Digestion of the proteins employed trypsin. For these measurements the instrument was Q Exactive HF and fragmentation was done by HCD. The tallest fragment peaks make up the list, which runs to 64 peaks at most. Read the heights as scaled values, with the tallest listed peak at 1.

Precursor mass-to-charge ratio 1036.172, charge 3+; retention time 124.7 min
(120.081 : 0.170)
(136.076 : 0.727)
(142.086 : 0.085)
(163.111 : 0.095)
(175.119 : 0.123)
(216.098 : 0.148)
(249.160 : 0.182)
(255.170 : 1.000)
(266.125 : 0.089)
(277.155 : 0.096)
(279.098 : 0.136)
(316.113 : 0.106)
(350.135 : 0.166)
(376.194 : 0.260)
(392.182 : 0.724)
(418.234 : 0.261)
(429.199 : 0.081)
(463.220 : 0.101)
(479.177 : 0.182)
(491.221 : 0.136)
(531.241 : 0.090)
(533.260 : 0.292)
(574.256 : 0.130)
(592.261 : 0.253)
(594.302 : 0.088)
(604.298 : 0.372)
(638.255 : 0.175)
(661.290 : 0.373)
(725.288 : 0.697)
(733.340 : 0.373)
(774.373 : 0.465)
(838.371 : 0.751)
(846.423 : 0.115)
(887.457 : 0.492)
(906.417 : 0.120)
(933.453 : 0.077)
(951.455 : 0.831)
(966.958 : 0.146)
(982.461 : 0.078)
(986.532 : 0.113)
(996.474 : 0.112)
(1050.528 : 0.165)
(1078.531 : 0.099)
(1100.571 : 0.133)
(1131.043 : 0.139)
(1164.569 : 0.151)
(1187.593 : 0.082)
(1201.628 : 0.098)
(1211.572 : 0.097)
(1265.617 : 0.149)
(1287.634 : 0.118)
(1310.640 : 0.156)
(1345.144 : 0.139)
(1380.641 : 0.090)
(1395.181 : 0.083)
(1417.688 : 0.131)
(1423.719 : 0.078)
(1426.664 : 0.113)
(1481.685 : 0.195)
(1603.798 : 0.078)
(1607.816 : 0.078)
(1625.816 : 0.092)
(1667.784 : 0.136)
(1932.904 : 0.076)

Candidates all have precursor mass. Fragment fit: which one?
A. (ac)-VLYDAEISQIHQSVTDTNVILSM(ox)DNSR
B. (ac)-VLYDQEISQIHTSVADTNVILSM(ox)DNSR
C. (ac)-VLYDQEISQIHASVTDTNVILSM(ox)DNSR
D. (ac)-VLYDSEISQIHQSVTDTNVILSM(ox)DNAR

Select A ((ac)-VLYDAEISQIHQSVTDTNVILSM(ox)DNSR). Compare the matched b and y ions: 30 for A, 19 for B, 22 for C and 9 for D.

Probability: 90%
Peak identities:
136.076	immonium Y
142.086	b1
175.119	y1
216.098	internal-SQ
249.160	internal-LY-CO
255.170	b2
266.125	internal-HQ
277.155	internal-LY
279.098	internal-YD
316.113	internal-DAE
350.135	internal-YDA
376.194	y3
392.182	internal-LYD
418.234	b3
429.199	internal-DAEI
463.220	internal-LYDA
479.177	internal-YDAE
491.221	y4
533.260	b4
574.256	y5-CH4SO
604.298	b5
638.255	y5
661.290	y6-CH4SO
725.288	y6
733.340	b6
774.373	y7-CH4SO
838.371	y7
846.423	b7
887.457	y8-CH4SO
933.453	b8
951.455	y8
966.958	y17 2+
986.532	y9-CH4SO
1050.528	y9
1078.531	b19 2+
1100.571	y10-CH4SO
1131.043	y20 2+
1164.569	y10
1187.593	y21 2+
1265.617	y11
1287.634	y23 2+
1345.144	y24 2+
1380.641	y12
1417.688	y13-CH4SO
1426.664	y25 2+
1481.685	y13
1603.798	y15-CH4SO
1607.816	b14-H2O
1625.816	b14
1667.784	y15
1932.904	y17